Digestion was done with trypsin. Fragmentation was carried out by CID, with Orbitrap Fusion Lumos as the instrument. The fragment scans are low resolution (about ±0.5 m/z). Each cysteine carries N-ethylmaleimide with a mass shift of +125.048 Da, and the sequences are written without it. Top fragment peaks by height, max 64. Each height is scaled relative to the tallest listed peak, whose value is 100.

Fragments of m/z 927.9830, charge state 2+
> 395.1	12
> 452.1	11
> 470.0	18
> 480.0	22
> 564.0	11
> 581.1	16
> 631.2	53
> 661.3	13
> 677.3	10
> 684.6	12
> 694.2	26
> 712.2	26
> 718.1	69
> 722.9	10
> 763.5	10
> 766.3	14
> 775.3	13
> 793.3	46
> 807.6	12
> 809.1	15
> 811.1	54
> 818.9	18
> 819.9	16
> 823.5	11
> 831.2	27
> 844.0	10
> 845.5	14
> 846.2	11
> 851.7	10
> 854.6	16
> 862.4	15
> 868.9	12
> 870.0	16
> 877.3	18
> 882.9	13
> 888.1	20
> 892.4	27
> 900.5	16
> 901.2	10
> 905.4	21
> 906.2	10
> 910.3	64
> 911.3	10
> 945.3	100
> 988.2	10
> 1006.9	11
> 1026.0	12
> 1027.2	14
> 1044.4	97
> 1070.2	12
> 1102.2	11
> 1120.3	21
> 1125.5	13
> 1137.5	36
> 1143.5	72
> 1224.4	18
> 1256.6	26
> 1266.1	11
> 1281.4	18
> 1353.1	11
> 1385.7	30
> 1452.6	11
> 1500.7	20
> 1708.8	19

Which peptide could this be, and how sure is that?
{"TPGVDELVVNLSGGNQQK": 0.99}

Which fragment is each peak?
631.2 -> y6, 718.1 -> y7, 831.2 -> y8, 945.3 -> y9, 1044.4 -> y10, 1143.5 -> y11, 1256.6 -> y12, 1385.7 -> y13, 1500.7 -> y14, 877.3 -> y17^2, 470.0 -> b5, 712.2 -> b7, 811.1 -> b8, 910.3 -> b9, 1137.5 -> b11, 1224.4 -> b12, 1281.4 -> b13, 1452.6 -> b15, 1708.8 -> b17, 452.1 -> b5-18, 581.1 -> b6-18, 694.2 -> b7-18, 793.3 -> b8-18, 892.4 -> b9-18, 911.3 -> b9 13C

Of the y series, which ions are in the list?
y6, y7, y8, y9, y10, y11, y12, y13, y14 and y17.